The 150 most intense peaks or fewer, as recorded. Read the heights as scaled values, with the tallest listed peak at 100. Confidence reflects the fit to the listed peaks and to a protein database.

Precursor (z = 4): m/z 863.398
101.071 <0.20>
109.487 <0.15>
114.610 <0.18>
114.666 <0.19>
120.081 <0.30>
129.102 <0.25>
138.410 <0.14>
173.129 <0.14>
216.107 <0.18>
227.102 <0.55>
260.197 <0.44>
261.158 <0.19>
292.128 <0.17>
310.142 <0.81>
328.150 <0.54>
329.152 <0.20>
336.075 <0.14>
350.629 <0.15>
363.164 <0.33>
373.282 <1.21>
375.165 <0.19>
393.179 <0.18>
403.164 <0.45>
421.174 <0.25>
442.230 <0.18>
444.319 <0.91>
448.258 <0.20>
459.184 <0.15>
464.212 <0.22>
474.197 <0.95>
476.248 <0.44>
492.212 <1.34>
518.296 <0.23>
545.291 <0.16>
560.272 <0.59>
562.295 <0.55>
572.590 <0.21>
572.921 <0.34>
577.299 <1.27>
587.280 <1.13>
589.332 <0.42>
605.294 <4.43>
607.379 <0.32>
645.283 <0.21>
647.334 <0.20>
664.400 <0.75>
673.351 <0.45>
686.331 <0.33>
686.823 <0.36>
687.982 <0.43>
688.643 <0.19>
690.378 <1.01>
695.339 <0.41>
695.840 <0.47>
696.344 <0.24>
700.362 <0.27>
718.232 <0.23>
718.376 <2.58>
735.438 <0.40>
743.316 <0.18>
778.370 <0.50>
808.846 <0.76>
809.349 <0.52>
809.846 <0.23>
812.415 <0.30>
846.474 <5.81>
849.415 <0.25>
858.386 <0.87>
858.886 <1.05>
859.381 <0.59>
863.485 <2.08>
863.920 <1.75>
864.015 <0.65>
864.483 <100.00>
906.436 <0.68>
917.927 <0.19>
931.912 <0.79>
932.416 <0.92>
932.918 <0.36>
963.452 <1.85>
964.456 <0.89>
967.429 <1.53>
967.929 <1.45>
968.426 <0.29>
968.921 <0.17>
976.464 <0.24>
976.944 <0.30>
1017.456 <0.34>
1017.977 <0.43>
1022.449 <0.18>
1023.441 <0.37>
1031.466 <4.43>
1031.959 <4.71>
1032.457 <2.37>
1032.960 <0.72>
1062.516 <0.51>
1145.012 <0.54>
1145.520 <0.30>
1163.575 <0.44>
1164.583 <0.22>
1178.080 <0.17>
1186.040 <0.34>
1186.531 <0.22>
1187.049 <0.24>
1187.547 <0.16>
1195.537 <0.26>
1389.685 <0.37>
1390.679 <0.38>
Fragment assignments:
101.071,imm Q
120.081,imm F
129.102,y1-H2O+
261.158,y2+
310.142,internal PET-H2O
328.150,internal PET
329.152,internal PET isotope
562.295,y5+
572.590,b15+++
572.921,b15+++ isotope
645.283,b17+++
686.331,y14-H2O++
686.823,y14-NH3++
687.982,b18+++
695.339,y14++
695.840,y14++ isotope
696.344,y14++ 2nd isotope
778.370,y7+
808.846,b14++
809.349,b14++ isotope
809.846,b14++ 2nd isotope
849.415,y8+
858.386,b15++
858.886,prec-H2O++++
906.436,y9+
931.912,b16++
932.416,b16++ isotope
932.918,b16++ 2nd isotope
963.452,y10+
964.456,y10+ isotope
967.429,b17++
967.929,b17++ isotope
968.426,b17++ 2nd isotope
968.921,b17++ 3rd isotope
1022.449,b18-H2O++
1031.466,b18++
1031.959,b18++ isotope
1032.457,b18++ 2nd isotope
1032.960,b18++ 3rd isotope
1062.516,y11+
1163.575,y12+
1164.583,y12+ isotope
1186.040,b21-H2O++
1389.685,y14+
1390.679,y14+ isotope
First choice: NAEQQERHEQHGGDVFAQPETVGGASEGPFNK
Confidence in the match: highly likely
Modifications: none | Elemental formula: C145H216N46O53 | Theoretical neutral mass: 3449.5621 Da | Source protein: Uncharacterized protein (Amuc_1129, B2UR70) | Organism: Akkermansia muciniphila | Measured neutral mass: 3449.563 Da | Order not fixed by the main ion series: N1-D14, P19-E20, S26-E27, G28-F30, N31-K32

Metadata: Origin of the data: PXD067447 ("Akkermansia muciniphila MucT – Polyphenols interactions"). Sample: Akkermansia muciniphila ATCC BAA-835. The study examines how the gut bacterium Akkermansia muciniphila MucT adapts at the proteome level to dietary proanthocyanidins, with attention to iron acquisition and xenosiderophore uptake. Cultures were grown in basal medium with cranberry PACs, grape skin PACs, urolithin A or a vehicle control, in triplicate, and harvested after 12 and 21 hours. Recorded for this sample: strain: MucT (ATCC BAA-835); material: cells; medium: basal medium; treatment: vehicle control; time: 12 h. The peptides come from proteins digested with trypsin. Precursors were fragmented using HCD; instrument: Orbitrap Exploris 480.